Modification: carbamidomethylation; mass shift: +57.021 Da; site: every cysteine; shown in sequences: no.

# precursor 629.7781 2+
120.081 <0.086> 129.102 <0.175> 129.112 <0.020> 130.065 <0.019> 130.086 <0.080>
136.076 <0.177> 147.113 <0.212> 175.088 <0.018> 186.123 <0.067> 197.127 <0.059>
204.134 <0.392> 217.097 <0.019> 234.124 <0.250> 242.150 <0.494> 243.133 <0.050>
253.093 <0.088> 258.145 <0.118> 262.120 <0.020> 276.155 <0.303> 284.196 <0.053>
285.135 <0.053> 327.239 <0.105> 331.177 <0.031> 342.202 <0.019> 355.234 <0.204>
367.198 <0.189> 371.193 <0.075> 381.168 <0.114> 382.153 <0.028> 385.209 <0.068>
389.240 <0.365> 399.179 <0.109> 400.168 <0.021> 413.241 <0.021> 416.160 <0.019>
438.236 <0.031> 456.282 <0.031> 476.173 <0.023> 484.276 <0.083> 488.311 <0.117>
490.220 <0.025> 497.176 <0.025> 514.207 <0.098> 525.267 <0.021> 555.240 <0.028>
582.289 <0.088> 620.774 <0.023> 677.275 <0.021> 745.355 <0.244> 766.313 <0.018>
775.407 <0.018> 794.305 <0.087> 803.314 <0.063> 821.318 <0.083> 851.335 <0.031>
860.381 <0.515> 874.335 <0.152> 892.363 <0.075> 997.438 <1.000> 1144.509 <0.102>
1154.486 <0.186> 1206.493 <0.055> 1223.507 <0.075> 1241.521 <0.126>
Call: NFHDYGSAYGK
Est. probability: 99%
Precursor error: +0.2 ppm
Intensity explained: 59%
Bond coverage: 10 of 10
Protein match: ATP-dependent RNA helicase (LOC113502953, A0A7E5WII5)
Position in protein: 175-185
Protein's organism: Trichoplusia ni
Ion assignments:
120.081 <0.086>[imm(F)] 129.102 <0.175>[y1-H2O] 129.112 <0.020>[unknown] 130.065 <0.019>[unknown] 130.086 <0.080>[y1-NH3]
136.076 <0.177>[imm(Y)] 147.113 <0.212>[y1] 175.088 <0.018>[unknown] 186.123 <0.067>[y2-H2O] 197.127 <0.059>[unknown]
204.134 <0.392>[y2] 217.097 <0.019>[unknown] 234.124 <0.250>[a2] 242.150 <0.494>[unknown] 243.133 <0.050>[unknown]
253.093 <0.088>[int. HD] 258.145 <0.118>[unknown] 262.120 <0.020>[b2] 276.155 <0.303>[unknown] 284.196 <0.053>[unknown]
285.135 <0.053>[int. FH] 327.239 <0.105>[unknown] 331.177 <0.031>[unknown] 342.202 <0.019>[unknown] 355.234 <0.204>[unknown]
367.198 <0.189>[y3] 371.193 <0.075>[unknown] 381.168 <0.114>[b3-H2O] 382.153 <0.028>[b3-NH3] 385.209 <0.068>[unknown]
389.240 <0.365>[unknown] 399.179 <0.109>[b3] 400.168 <0.021>[unknown] 413.241 <0.021>[unknown] 416.160 <0.019>[int. HDY]
438.236 <0.031>[y4] 456.282 <0.031>[unknown] 476.173 <0.023>[unknown] 484.276 <0.083>[unknown] 488.311 <0.117>[unknown]
490.220 <0.025>[y9-H2O(2+)] 497.176 <0.025>[b4-NH3] 514.207 <0.098>[b4] 525.267 <0.021>[y5] 555.240 <0.028>[unknown]
582.289 <0.088>[y6] 620.774 <0.023>[parent-H2O(2+)] 677.275 <0.021>[b5] 745.355 <0.244>[y7] 766.313 <0.018>[unknown]
775.407 <0.018>[unknown] 794.305 <0.087>[unknown] 803.314 <0.063>[b7-H2O] 821.318 <0.083>[b7] 851.335 <0.031>[unknown]
860.381 <0.515>[y8] 874.335 <0.152>[unknown] 892.363 <0.075>[b8] 997.438 <1.000>[y9] 1144.509 <0.102>[y10]
1154.486 <0.186>[unknown] 1206.493 <0.055>[unknown] 1223.507 <0.075>[unknown] 1241.521 <0.126>[unknown]

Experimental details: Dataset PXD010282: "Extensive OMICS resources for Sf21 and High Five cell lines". Species in the dataset: Spodoptera frugiperda and Trichoplusia ni. Experimental condition: strain: High Five; material: cells; extract: tryptic peptides, high pH reversed-phase prefractionated; method: MaxQuant Andromeda peak list, HCD FTMS. For digestion, trypsin was used. Fragment peaks have been charge-reduced to 1+ wherever their charge could be determined.